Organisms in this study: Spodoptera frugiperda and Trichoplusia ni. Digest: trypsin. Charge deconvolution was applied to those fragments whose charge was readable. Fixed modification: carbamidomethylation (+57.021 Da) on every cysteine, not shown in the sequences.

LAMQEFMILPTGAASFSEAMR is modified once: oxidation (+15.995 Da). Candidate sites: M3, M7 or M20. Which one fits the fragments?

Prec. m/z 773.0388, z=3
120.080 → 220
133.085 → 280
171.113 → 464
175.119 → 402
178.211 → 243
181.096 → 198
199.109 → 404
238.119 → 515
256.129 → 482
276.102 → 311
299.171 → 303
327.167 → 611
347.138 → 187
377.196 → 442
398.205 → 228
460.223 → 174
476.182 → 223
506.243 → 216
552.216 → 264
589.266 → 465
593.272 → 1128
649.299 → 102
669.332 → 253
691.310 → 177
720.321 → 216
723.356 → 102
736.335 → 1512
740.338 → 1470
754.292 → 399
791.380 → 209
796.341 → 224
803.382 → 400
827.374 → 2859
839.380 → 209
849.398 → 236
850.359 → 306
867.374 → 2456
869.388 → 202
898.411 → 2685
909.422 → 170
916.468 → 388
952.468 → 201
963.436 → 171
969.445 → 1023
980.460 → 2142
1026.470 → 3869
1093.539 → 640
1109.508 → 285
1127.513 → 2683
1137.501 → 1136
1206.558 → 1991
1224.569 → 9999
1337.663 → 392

The ion evidence from b4 at 460.223, b5 at 589.266 and b6 at 736.335 matches a modified M3 and not a modification on M7. The site that agrees with y7 at 827.374, y10 at 1026.470 and y12 at 1224.569 is M3 and not M20. The answer is M3, corresponding to LAM[Oxidation]QEFMILPTGAASFSEAMR.

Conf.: 99%
Peaks accounted for:
F immonium 120.08
internal PT-CO 171.11
y1 175.12
internal PT-H2O 181.10
internal PT 199.11
internal PTG-H2O 238.12
internal PTG 256.13
internal M[Oxidation]Q 276.10
internal PTGA 327.17
internal AM[Oxidation]Q 347.14
y3 377.20
internal PTGAA 398.21
b4 460.22
internal AM[Oxidation]QE 476.18
y4 506.24
internal M[Oxidation]QEF 552.22
b5 589.27
y5 593.27
y13++ 669.33
b6 736.34
y6 740.34
b7-CH4SO 803.38
y7 827.37
a7 839.38
b7 867.37
y8 898.41
a8 952.47
b8-NH3 963.44
y9 969.45
b8 980.46
y10 1026.47
b9 1093.54
y11-H2O 1109.51
y11 1127.51
y12-H2O 1206.56
y12 1224.57
y13 1337.66